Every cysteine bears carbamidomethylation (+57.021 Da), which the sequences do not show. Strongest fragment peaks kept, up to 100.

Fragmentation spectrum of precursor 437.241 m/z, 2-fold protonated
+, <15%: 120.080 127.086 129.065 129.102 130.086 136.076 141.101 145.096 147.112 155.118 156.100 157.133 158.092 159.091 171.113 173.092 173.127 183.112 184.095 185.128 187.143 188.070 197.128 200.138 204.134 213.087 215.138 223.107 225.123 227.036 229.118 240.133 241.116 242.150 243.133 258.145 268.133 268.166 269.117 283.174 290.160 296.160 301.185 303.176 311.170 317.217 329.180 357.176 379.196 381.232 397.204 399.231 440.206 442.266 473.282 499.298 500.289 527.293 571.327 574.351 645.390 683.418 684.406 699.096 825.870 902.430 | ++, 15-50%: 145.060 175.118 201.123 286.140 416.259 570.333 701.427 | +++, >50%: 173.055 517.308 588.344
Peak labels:
| m/z | ion |
|---|---|
| 175.118 | y1 +R |
| 303.176 | y2 +Q |
| 416.259 | y3 +L |
| 517.308 | y4 +T |
| 588.344 | y5 +A |
| 701.427 | y6 +L |
| 173.055 | b1 +[+43.0058]-E |
| 286.140 | b2 +L |
| 357.176 | b3 +A |
| 158.092 | y1-NH3 |
| 399.231 | y3-NH3 |
| 499.298 | y4-H2O |
| 570.333 | y5-H2O |
| 683.418 | y6-H2O |
| 684.406 | y6-NH3 |
| 145.060 | a1 |
| 258.145 | a2 |
| 329.180 | a3 |
| 145.096 | int AT-CO |
| 157.133 | int LA-CO |
| 173.092 | int AT |
| 185.128 | int LA |
| 187.143 | int TL-CO |
| 197.128 | int TL-H2O |
| 215.138 | int TL |
| 242.150 | int LQ |
Candidates, best first:
- [+43.0058]-ELATLQR (prob. 0.90)
PTMs: carbamylation on the N-terminus
Calculated mass: 872.4716 Da
Cleavages seen: 6 of 6
Source protein: Ras GTPase-activating-like protein IQGAP1 (IQGAP1, P46940)
Taxon: Homo sapiens

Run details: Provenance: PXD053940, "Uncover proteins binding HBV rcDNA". Species sampled: Homo sapiens. Experimental condition: strain: HepG2-NTCP-K7; material: cell extract; time: 5 min; extract: streptavidin bead pull-down, urea elution. Proteolysis was carried out with trypsin. The peptide ions were fragmented by HCD; the mass spectrometer was Orbitrap Exploris 480.